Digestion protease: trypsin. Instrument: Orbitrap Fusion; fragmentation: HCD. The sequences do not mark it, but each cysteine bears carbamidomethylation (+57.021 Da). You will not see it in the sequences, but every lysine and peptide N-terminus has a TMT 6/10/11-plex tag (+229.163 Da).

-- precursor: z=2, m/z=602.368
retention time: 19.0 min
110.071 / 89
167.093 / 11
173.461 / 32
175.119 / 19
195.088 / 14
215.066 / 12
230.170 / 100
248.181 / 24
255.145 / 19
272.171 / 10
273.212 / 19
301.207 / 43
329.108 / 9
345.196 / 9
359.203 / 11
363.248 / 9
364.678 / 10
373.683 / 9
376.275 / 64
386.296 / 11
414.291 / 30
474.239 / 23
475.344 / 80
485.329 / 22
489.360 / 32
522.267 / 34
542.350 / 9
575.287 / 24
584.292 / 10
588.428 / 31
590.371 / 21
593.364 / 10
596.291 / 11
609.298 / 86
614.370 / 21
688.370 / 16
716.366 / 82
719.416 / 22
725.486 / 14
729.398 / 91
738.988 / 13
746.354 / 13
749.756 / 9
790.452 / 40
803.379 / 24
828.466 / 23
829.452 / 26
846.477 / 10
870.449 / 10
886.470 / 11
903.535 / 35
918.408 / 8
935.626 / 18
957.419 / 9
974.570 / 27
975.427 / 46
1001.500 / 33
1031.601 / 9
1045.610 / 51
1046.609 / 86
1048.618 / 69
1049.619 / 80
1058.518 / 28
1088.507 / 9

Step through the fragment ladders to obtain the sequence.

The 2+ precursor ion, m/z 602.368, has neutral mass 1202.721 Da.

y series (read from the C-terminus; start 19.018, water plus a proton):
y1 376.275: +357.257 = K(+229.16)
y2 475.344: +99.069 = V
y3 590.371: +115.027 = D
y4 719.416: +129.045 = E
y5 790.452: +71.036 = A
y6 903.535: +113.083 = L/I
Remainder from the last y ion to MH+: 300.19 = A with the terminal +229.16

The b series goes from the N-terminus, and its starting value is a proton (1.007):
b1 301.207: +300.200 = A with the terminal +229.16
b2 414.291: +113.084 = L/I
b3 485.329: +71.038 = A
b4 614.370: +129.041 = E
b5 729.398: +115.028 = D
b6 828.466: +99.068 = V
Delta mass, final b ion to full peptide (MH+ minus water): 357.25 = K(+229.16)

Spectrum assigned to ALAEDVK (calc. 1202.728 Da). Caveat: nothing in these steps tells L from I.

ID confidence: 90%
Fragment annotation:
376.275: y1
475.344: y2
590.371: y3
719.416: y4
790.452: y5
903.535: y6
301.207: b1
414.291: b2
485.329: b3
614.370: b4
729.398: b5
828.466: b6
273.212: a1
386.296: a2
593.364: precursor-H2O++
230.170: tag ion